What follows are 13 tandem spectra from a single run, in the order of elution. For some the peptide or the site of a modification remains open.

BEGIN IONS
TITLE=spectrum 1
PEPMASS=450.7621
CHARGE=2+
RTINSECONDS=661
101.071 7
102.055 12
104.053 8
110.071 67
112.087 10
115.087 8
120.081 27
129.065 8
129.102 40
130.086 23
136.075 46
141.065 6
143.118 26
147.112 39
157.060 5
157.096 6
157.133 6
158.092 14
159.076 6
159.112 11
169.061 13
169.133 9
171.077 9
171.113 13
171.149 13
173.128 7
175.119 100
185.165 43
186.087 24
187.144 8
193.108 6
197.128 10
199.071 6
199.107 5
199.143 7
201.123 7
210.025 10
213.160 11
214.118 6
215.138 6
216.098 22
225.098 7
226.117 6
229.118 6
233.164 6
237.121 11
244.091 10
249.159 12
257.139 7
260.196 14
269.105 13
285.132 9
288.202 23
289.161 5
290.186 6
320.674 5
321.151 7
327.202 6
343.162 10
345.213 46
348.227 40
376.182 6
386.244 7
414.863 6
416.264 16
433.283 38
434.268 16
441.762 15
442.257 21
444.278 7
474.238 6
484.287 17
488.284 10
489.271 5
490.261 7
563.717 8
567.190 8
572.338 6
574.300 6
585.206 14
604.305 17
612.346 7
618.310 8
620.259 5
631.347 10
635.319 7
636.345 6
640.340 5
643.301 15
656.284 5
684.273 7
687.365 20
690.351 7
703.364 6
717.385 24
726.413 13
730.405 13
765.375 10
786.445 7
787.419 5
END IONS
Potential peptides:
1. IVNEVPTK picked at isotope +1 | 0.80
Marked peaks:
y(3): 345.213
a(2): 185.165
y(1)-H2O: 129.102
y(1): 147.112
y(1)-NH3: 130.086
y(6): 687.365
imm. E: 102.055
b(2): 213.160
y(4): 444.278
b(3): 327.202

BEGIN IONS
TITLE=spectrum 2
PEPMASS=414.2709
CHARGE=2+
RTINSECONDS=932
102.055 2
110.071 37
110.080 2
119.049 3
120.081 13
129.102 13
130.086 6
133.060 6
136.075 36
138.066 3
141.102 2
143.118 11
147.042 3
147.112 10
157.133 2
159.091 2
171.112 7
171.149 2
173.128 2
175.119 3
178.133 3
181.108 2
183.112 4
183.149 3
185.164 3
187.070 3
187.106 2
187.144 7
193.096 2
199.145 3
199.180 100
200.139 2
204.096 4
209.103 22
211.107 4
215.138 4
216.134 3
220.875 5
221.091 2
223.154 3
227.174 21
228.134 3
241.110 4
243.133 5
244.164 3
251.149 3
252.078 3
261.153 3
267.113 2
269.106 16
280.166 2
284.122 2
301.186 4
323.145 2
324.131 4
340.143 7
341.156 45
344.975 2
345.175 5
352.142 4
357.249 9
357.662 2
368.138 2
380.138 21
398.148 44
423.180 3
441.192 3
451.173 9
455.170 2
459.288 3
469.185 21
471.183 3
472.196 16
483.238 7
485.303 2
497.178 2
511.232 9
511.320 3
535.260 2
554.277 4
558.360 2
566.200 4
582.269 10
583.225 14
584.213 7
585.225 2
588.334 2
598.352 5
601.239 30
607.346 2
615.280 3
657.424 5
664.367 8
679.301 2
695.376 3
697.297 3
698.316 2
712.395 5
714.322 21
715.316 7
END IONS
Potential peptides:
1. AVVVVVNK | 0.65
Marked peaks:
y(1)-H2O: 129.102
a(2): 143.118
y(1): 147.112
b(2): 171.112
y(1)-NH3: 130.086
y(6): 657.424
y(2): 261.153
y(4): 459.288
y(5): 558.360

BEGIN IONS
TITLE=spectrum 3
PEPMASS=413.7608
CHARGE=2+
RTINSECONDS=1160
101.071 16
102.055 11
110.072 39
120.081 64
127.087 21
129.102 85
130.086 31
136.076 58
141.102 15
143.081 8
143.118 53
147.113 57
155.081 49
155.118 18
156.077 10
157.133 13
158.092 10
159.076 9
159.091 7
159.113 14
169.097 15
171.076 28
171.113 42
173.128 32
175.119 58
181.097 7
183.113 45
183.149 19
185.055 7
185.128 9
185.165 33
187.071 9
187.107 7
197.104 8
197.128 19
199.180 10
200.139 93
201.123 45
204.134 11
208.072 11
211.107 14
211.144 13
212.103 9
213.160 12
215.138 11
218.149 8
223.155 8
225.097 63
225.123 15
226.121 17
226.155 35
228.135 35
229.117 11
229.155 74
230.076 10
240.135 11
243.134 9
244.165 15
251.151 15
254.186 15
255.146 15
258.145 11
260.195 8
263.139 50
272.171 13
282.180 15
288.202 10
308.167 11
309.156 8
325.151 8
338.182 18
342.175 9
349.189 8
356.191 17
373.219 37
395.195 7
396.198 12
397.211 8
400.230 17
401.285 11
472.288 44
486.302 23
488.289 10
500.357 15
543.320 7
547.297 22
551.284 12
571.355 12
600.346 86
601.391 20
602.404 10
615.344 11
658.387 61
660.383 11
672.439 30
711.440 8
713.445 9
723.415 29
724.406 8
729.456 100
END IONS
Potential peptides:
1. PGATVILR | 0.99
Modified residues: none; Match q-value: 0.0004; Protein: Uncharacterized protein At4g28440 (At4g28440, O49453); Taxon: Arabidopsis thaliana
Marked peaks:
y(7): 729.456
y(1): 175.119
b(2): 155.081
y(6): 672.439
a(2): 127.087
y(5): 601.391
b(3): 226.121
y(4): 500.357
y(3): 401.285
y(1)-NH3: 158.092
y(2): 288.202
y(7)-H2O: 711.440
b(4)-H2O: 309.156

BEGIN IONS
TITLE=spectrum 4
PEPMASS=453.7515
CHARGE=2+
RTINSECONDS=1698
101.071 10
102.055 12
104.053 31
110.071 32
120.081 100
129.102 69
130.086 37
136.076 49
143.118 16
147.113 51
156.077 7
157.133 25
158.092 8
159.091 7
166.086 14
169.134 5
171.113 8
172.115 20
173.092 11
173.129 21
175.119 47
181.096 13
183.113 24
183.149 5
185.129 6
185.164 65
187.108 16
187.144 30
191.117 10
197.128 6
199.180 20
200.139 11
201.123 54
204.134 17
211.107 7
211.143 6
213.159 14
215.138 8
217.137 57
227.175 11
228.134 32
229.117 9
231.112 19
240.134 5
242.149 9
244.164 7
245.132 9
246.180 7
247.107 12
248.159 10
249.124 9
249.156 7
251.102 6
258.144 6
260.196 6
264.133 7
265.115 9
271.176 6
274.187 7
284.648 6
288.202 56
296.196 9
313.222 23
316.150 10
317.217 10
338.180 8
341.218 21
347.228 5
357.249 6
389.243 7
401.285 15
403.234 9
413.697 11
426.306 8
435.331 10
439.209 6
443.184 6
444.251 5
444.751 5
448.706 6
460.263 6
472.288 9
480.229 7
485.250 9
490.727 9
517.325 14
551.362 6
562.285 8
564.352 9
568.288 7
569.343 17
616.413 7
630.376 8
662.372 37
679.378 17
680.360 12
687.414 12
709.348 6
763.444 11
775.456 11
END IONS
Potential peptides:
1. MLDTVTVK | 0.65
Marked peaks:
y(1)-H2O: 129.102
a(2): 217.137
y(1): 147.113
y(1)-NH3: 130.086
y(6): 662.372
imm. M: 104.053
y(7): 775.456
b(2): 245.132
y(4)-NH3²⁺: 215.138
y(2): 246.180
parent-H2O²⁺: 444.751
y(3): 347.228

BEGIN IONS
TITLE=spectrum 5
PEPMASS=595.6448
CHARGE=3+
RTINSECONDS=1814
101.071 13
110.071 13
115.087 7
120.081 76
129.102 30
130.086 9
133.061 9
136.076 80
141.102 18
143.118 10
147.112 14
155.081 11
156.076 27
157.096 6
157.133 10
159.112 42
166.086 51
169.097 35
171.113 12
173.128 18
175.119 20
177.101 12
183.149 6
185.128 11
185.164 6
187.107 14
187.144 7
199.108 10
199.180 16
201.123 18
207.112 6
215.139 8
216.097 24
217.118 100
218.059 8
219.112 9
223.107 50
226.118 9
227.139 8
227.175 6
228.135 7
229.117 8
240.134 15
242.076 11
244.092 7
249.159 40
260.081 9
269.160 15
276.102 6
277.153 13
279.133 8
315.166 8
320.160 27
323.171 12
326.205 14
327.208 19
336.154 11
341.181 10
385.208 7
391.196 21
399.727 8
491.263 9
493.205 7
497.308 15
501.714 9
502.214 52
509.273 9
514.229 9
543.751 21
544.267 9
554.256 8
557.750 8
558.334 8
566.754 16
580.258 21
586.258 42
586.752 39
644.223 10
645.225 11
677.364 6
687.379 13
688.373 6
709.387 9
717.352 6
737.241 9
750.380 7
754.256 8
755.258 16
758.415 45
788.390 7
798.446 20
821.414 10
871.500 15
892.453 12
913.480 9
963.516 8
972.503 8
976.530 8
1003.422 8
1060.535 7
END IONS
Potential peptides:
1. GPGGDVAPVAAPAPAATPAPT | 0.80
Marked peaks:
y(2): 217.118
b(11): 892.453
b(2): 155.081
b(10): 821.414
y(2)-H2O: 199.108
b(7): 554.256
b(9): 750.380
y(4): 385.208
b(13): 1060.535

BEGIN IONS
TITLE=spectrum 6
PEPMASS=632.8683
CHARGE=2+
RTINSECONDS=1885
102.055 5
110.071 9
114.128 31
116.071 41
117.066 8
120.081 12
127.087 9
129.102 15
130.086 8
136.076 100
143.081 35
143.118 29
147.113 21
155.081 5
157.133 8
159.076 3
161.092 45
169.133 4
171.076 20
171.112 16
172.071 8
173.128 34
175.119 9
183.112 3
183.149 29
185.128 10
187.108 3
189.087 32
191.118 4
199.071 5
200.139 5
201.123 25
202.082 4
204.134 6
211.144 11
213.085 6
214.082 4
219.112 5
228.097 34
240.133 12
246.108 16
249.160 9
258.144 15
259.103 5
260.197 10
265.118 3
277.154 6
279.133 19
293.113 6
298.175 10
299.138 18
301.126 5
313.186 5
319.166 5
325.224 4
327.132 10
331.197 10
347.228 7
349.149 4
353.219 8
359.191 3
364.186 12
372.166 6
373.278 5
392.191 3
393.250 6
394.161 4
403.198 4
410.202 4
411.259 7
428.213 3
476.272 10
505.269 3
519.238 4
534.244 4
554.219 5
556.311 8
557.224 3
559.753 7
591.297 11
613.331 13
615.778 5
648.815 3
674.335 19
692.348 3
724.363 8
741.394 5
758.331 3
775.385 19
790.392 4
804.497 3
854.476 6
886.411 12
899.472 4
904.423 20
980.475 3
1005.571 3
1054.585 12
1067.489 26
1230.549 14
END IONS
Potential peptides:
1. PISLIQGPPGTGK | 0.90
Modified residues: none; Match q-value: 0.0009; Protein: Regulator of nonsense transcripts 1 homolog (UPF1, Q9FJR0); Taxon: Arabidopsis thaliana
Marked peaks:
a(2): 183.149
y(1): 147.113
y(1)-H2O: 129.102
y(7): 613.331
y(11): 1054.585
b(2): 211.144
b(3): 298.175
y(6): 556.311
y(1)-NH3: 130.086
y(8)-NH3: 724.363
b(4): 411.259
y(9): 854.476
b(4)-H2O: 393.250
y(2): 204.134
y(8): 741.394
y(2)-NH3: 187.108

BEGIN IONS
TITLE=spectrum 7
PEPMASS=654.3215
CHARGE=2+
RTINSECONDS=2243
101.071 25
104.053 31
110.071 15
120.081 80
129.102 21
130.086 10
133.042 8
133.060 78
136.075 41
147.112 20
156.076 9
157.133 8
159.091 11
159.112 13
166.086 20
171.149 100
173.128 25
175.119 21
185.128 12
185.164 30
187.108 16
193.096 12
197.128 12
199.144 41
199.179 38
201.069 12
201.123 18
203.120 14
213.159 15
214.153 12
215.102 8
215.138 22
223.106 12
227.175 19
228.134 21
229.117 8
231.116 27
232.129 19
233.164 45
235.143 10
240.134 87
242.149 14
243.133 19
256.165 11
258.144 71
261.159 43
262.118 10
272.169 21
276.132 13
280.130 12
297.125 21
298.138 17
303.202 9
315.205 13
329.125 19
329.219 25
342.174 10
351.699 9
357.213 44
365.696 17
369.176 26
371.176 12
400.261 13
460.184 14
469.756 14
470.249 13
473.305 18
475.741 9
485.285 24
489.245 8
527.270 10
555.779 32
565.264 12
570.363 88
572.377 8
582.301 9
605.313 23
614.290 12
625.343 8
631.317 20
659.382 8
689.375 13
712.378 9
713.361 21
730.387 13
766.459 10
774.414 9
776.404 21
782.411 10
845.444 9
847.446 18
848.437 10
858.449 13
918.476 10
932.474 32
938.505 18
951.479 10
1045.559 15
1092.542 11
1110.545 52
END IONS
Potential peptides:
1. QIFQNVQMSVN | 0.55
2. QLFQNVQMSVN | 0.20
Marked peaks for the leading candidate:
imm. F: 120.081
y(1): 133.060
imm. M: 104.053
a(1): 101.071
b(6)-NH3: 713.361
b(5): 631.317
y(2): 232.129
b(2): 242.149
b(6): 730.387
b(7): 858.449
b(5)-NH3: 614.290
a(2): 214.153
b(6)-H2O: 712.378
y(2)-NH3: 215.102

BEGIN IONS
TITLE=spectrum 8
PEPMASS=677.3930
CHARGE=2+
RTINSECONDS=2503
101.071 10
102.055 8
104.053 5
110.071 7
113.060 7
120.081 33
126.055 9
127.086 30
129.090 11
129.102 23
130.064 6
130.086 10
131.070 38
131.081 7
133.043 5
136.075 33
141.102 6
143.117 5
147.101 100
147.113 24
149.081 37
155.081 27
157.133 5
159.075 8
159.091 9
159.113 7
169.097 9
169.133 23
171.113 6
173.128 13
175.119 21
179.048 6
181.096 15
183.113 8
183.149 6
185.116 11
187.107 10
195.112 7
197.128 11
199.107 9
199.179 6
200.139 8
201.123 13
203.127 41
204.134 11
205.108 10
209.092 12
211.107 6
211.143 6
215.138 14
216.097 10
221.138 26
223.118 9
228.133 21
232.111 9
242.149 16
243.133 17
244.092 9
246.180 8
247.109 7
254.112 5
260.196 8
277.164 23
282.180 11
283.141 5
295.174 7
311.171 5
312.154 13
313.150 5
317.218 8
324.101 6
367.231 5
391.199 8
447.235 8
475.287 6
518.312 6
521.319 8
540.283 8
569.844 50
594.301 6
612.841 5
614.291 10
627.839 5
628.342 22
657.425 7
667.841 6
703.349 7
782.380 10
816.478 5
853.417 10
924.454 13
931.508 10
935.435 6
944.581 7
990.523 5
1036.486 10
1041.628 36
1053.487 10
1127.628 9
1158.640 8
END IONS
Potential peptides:
1. SAGPPSSLLQVAVK | 0.90
Modified residues: none; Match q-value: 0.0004
Marked peaks:
y(11)²⁺: 569.844
y(10): 1041.628
y(1): 147.113
y(1)-H2O: 129.102
imm. Q: 101.071
b(3): 216.097
y(1)-NH3: 130.086
b(2): 159.075
y(10)²⁺: 521.319
y(2): 246.180
y(3): 317.218
a(2): 131.081
y(9): 944.581
y(6): 657.425
b(4): 313.150

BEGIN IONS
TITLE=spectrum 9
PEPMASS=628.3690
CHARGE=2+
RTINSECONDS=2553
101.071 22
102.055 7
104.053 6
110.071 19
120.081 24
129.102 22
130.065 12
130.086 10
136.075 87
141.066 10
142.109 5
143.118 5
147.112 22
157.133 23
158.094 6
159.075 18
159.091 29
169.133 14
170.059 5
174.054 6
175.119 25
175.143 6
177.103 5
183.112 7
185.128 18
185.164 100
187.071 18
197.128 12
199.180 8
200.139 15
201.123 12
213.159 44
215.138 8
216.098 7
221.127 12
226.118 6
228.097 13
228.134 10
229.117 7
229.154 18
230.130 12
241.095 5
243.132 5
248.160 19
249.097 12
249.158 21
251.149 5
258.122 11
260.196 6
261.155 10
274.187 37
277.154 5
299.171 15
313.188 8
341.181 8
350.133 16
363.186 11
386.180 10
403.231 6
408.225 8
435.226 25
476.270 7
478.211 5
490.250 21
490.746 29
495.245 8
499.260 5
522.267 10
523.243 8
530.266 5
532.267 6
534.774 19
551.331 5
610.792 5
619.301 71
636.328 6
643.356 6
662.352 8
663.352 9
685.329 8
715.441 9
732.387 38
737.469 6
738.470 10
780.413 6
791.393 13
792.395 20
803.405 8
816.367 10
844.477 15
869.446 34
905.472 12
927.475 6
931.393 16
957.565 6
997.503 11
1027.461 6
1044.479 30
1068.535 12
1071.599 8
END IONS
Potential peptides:
1. LANLENLEVIK | 0.85
Modified residues: none; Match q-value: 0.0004
Marked peaks:
a(2): 157.133
y(1): 147.112
y(1)-H2O: 129.102
b(2): 185.128
b(3): 299.171
y(7): 844.477
y(1)-NH3: 130.086
y(6): 715.441
y(9): 1071.599
imm. E: 102.055
y(8): 957.565
y(2): 260.196

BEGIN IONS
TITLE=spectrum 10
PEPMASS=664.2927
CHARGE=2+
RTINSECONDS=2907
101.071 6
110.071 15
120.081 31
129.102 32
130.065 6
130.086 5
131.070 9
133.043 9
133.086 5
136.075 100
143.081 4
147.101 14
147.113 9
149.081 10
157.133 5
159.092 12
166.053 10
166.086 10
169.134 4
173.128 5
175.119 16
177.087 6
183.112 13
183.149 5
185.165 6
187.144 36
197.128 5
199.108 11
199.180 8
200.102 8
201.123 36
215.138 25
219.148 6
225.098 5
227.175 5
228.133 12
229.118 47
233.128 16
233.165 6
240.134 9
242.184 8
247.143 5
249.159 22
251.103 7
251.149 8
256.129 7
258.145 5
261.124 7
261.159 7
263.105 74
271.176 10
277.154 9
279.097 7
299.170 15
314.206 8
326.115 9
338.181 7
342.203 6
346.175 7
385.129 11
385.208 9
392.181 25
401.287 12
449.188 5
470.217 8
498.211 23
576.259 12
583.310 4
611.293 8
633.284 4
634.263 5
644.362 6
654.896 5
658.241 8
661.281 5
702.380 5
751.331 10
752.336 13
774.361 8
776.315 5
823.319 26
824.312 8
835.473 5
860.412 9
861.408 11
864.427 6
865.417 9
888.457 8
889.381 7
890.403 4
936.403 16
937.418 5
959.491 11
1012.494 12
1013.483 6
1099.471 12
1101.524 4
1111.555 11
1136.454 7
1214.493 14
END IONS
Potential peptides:
1. IDYLC[Carbamidomethyl]SHLC[Carbamidomethyl]F | 0.99
Modified residues: carbamidomethylation on C5 and carbamidomethylation on C9; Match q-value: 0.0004
Marked peaks:
imm. Y: 136.075
b(2): 229.118
a(2): 201.123
imm. F: 120.081
y(6): 823.319
b(3): 392.181
int LC[Carbamidomethyl]SH: 498.211
y(7): 936.403
imm. H: 110.071
y(9): 1214.493
y(4): 576.259
y(8): 1099.471
int C[Carbamidomethyl]SH: 385.129
y(1): 166.086
imm. C(cam): 133.043
y(2): 326.115
int SHL: 338.181
b(7): 889.381

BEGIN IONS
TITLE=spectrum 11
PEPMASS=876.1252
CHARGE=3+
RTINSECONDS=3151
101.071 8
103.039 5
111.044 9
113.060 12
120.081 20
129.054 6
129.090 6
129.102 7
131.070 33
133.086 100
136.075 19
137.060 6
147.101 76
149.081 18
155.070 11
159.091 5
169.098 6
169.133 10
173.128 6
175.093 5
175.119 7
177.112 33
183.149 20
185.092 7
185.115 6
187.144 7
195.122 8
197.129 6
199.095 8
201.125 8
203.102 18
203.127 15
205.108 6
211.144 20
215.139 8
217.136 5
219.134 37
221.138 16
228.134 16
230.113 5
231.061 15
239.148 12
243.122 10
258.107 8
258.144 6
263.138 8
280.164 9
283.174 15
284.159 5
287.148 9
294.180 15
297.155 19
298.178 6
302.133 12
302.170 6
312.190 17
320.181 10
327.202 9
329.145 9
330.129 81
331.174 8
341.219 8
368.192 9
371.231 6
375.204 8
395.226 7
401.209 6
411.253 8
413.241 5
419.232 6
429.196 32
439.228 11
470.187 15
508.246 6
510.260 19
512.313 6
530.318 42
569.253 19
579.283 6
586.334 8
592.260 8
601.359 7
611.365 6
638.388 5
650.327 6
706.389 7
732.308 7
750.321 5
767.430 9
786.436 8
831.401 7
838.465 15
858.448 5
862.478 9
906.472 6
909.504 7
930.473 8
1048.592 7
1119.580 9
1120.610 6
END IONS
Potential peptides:
1. DDVVYSAPAQAAAPVTLVQEAPLTTV | 0.90
Modified residues: none; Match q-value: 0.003; Protein: Small ribosomal subunit protein uS3z (RPS3A, Q9SIP7); Taxon: Arabidopsis thaliana
Marked peaks:
b(3): 330.129
y(5): 530.318
y(2): 219.134
b(4): 429.196
imm. Y: 136.075
int PAQ: 297.155
int PLT: 312.190
b(2): 231.061
int PLT-H2O: 294.180
a(3): 302.133
int PAQAA: 439.228
y(3): 320.181
int QEA: 329.145
int APAQ: 368.192
int LVQ: 341.219
b(5): 592.260
y(2)-H2O: 201.125
imm. Q: 101.071
y(6): 601.359
y(3)-H2O: 302.170
y(8): 858.448
int PLTT: 413.241
int PVTLVQ: 638.388

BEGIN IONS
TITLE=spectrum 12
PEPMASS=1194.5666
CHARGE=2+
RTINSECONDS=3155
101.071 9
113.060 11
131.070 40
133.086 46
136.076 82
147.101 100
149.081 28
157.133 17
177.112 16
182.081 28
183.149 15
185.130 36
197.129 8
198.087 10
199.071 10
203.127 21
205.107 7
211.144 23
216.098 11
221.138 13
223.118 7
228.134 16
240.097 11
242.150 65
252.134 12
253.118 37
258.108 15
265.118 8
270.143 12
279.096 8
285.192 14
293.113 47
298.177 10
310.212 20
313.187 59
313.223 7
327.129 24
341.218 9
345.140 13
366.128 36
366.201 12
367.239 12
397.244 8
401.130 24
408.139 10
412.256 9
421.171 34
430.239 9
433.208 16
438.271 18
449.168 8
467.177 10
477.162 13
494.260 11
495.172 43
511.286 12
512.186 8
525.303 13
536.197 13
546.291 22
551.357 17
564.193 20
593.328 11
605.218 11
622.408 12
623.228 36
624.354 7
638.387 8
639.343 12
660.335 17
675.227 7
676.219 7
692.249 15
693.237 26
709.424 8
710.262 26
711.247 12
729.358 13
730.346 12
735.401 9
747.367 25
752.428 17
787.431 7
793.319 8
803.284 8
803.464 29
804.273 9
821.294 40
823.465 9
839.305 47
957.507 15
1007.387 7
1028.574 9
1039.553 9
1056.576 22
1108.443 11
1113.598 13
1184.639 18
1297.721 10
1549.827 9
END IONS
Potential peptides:
1. SDYEQSEPATYINSPLVGALAY | 0.99
Modified residues: none; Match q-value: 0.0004
Marked peaks:
imm. Y: 136.076
int GAL: 242.150
int GALA: 313.187
b(7): 839.305
b(4): 495.172
b(7)-H2O: 821.294
y(2): 253.118
b(5): 623.228
b(3): 366.128
int YEQ: 421.171
y(8): 803.464
y(1): 182.081
b(6)-NH3: 693.237
b(6): 710.262
int EQS-H2O: 327.129
int PATYI: 546.291
int PLV: 310.212
int PLVGA: 438.271
int PATYIN: 660.335
int PLVGAL: 551.357
int PATY: 433.208
int VGA: 228.134
b(6)-H2O: 692.249
b(4)-H2O: 477.162
int EQS: 345.140
int DYEQ: 536.197
y(3): 366.201
int PAT-H2O: 252.134
int PAT: 270.143
y(5): 494.260
b(5)-H2O: 605.218
y(6): 593.328
b(10): 1108.443
a(4): 467.177
int DYE: 408.139
int SPL: 298.177
int LVGA: 341.218
imm. Q: 101.071
y(15): 1549.827
int SPLV: 397.244
b(9): 1007.387

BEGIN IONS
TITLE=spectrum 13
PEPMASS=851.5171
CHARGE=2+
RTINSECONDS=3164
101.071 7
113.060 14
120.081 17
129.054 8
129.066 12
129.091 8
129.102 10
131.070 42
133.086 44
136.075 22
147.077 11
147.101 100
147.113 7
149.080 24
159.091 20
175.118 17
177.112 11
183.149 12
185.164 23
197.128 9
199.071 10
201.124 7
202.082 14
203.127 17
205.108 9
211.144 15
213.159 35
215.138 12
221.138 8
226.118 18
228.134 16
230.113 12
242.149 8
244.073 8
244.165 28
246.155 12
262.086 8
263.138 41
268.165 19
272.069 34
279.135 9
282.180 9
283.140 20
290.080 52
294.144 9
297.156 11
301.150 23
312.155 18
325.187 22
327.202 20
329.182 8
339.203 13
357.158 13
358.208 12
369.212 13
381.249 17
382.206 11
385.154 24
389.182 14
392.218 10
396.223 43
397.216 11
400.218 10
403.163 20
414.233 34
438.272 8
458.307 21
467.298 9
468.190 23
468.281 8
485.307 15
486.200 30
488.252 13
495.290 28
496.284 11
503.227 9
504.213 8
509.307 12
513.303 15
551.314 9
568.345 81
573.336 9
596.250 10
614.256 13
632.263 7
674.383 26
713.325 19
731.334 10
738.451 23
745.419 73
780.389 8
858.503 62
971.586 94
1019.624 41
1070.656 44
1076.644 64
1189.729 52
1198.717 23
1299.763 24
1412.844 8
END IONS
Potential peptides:
1. VLNSVLGPALGLPLNPK | 0.99
Modified residues: none; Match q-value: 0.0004
Marked peaks:
y(5): 568.345
y(11): 1076.644
y(12): 1189.729
b(4)-H2O: 396.223
y(10): 1019.624
b(2): 213.159
b(4): 414.233
y(2): 244.165
b(5)-H2O: 495.290
y(7): 738.451
a(2): 185.164
int NSV: 301.150
int PLN: 325.187
int NSV-H2O: 283.140
b(3): 327.202
int LGP: 268.165
int GPA: 226.118
int LGLP: 381.249
b(5): 513.303
a(5): 485.307
int LGPA: 339.203
y(3): 358.208
y(1)-H2O: 129.102
y(5)-NH3: 551.314
int PAL: 282.180
int ALG: 242.149
int LPLN: 438.272
y(1): 147.113

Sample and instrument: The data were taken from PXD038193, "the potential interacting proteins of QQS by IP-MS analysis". The sample derives from Arabidopsis thaliana. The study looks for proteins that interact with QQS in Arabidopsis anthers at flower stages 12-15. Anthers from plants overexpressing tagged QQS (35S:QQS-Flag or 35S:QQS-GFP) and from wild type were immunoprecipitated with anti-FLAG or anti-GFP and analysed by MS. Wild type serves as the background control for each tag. Conditions of this sample: material: anthers; time: flower stage 12-15; genotype: QQS overexpression (35S:QQS-GFP); extract: anti-GFP immunoprecipitation. Proteins were subjected to digestion with trypsin. The spectra come from LTQ, and fragmentation was by HCD.